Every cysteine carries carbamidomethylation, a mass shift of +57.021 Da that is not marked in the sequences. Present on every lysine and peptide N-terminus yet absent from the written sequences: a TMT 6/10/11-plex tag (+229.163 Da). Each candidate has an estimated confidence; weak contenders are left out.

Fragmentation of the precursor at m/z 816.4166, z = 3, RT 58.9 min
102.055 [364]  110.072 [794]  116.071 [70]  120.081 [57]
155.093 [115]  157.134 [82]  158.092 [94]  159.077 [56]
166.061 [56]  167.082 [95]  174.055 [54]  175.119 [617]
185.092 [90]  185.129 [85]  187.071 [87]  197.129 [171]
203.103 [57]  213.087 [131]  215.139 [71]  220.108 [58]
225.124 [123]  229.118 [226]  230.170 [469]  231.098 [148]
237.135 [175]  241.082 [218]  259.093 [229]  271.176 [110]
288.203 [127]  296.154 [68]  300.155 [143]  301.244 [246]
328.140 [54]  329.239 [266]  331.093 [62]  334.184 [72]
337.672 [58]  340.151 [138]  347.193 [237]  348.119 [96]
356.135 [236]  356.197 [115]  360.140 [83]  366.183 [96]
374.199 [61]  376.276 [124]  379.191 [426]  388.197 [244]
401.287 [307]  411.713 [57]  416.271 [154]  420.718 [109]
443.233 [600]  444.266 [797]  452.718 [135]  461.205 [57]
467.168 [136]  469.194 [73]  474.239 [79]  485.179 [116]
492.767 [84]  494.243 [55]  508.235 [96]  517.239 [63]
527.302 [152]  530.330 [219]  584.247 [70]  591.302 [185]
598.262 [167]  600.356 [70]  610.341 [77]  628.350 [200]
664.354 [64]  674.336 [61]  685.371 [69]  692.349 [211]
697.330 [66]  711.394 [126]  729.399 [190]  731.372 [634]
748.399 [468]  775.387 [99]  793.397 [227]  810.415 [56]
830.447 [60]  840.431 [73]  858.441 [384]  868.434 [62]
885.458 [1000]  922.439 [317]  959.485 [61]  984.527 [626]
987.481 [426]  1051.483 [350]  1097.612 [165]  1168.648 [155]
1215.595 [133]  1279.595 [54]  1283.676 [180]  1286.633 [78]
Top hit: VDM(ox)TTEEIDALVHW(diox)EIIR
Estimated probability: 90%
Elemental formula: C104[13C]4H172N25[15N]O36S; Precursor mass error: +1.1 ppm; Share of listed intensity explained: 79%; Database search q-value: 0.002; Protein match: Methionine aminopeptidase 1D, mitochondrial (Metap1d, Q9CPW9); Residues: 117-134; Species: Mus musculus; Order not fixed by the main ion series: none
Explained peaks:
885.458  y6+
444.266  b2+
110.072  imm(H)
731.372  y5-NH3+
984.527  y7+
175.119  y1+
443.233  y6++
230.170  cleaved tag
748.399  y5+
987.481  b7-CH4SO+
858.441  b6-CH4SO+
102.055  imm(E)
1051.483  b7+
922.439  b6+
401.287  y3+
329.239  b1+
301.244  a1+
356.135  int HW(diox)
259.093  int EE
793.397  b5+
229.118  int ID
530.330  y4+
241.082  int EE-H2O
692.349  b4+
628.350  b4-CH4SO+
729.399  b5-CH4SO+
591.302  b3+
1283.676  y10+
237.135  int VH
598.262  int HW(diox)EI
1097.612  y8+
1168.648  y9+
416.271  a2+
527.302  b3-CH4SO+
231.098  int TE
300.155  int IDA
467.168  int HW(diox)E-H2O
1215.595  b9-CH4SO+
213.087  int TE-H2O
288.203  y2+
485.179  int HW(diox)E
271.176  y2-NH3+
775.387  b5-H2O+
348.119  int W(diox)E
158.092  y1-NH3+
185.092  int TT-H2O
187.071  int DA
185.129  int AL
492.767  y7++
360.140  int TEE
157.134  int AL-CO
1286.633  b10-CH4SO+
584.247  int VHW(diox)E
664.354  a4+
868.434  y6-NH3+
674.336  b4-H2O+
203.103  int TT
461.205  int W(diox)EI
159.077  int DA-CO
810.415  precursor-H2O+++
1279.595  b9+
328.140  int HW(diox)-CO

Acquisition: This sample is of Mus musculus origin. The proteins had been digested by trypsin. Fragmentation was carried out by HCD, with Q Exactive as the instrument.